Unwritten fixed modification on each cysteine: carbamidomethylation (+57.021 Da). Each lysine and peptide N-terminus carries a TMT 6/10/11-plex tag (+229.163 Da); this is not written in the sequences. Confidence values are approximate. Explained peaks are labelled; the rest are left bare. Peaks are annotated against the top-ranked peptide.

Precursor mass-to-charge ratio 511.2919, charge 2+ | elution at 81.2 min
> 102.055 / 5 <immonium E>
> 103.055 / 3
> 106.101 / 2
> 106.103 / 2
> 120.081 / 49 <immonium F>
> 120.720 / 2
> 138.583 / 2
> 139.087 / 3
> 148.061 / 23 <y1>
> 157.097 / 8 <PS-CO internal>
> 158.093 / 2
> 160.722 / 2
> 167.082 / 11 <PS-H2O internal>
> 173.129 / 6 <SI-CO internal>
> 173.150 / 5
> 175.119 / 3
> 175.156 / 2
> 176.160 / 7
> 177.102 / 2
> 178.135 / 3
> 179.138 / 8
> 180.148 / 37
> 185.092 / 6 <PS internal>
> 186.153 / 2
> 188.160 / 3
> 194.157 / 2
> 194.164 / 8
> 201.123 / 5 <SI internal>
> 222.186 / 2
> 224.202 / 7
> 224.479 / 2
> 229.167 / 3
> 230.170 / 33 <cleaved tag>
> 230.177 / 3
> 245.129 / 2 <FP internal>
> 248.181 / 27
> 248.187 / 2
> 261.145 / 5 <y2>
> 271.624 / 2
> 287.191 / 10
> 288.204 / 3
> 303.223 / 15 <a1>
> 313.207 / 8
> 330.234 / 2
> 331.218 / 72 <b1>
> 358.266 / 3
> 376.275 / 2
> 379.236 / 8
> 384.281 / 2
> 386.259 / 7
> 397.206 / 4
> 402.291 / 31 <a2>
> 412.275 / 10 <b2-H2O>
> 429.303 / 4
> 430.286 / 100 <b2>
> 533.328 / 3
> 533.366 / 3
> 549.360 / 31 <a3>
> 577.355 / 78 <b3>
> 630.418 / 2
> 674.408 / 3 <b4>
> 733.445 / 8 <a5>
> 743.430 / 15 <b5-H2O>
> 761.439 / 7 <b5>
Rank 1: TVFPSIE [98%]
Modifications: only the fixed ones
Elemental formula: C45[13C]4H77N8[15N]O14
Calculated mass: 1020.5695 Da
Precursor error: -0.2 ppm
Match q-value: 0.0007

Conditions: This one is from Drosophila melanogaster. Recorded for this sample: material: whole embryos; time: 3-5 h after egg laying (post-MZT); extract: iPOND streptavidin pull-down of EdU-labelled nascent chromatin; multiplexed conditions: EdU pulse and thymidine chase replicates. Protease: trypsin. These are HCD spectra.